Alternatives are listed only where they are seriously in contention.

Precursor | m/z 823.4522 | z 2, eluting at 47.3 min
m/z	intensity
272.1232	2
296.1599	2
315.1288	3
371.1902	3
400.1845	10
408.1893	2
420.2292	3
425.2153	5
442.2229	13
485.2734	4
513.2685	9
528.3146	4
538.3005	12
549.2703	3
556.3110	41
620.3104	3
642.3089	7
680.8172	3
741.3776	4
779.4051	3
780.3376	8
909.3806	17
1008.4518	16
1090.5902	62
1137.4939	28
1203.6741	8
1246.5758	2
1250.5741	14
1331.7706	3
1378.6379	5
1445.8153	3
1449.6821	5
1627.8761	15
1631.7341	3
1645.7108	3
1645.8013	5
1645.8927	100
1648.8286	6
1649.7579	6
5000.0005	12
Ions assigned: y6 779.41, y9 +PTI 1090.59, y10 +I 1203.67, y11 +K 1331.77, y12 +N 1445.82, b3 +EAN 315.13, b5 +KI 556.31, b4-H2O 425.22, b5-H2O 538.30, a5 528.31, parent 1645.89, internal-IEQ 371.19
First choice: EANKIPTIEQYAIR, probable, 90%
Precursor error: +3.8 ppm; Explained intensity: 54%; Bond coverage: 5 of 13; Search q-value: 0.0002

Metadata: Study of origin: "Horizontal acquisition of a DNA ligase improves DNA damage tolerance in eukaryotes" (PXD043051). The biological source of the sample is Adineta vaga. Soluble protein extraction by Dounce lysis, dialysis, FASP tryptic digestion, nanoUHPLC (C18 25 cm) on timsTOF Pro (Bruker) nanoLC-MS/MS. Enzymatic digestion was performed using trypsin. Recorded on timsTOF Pro.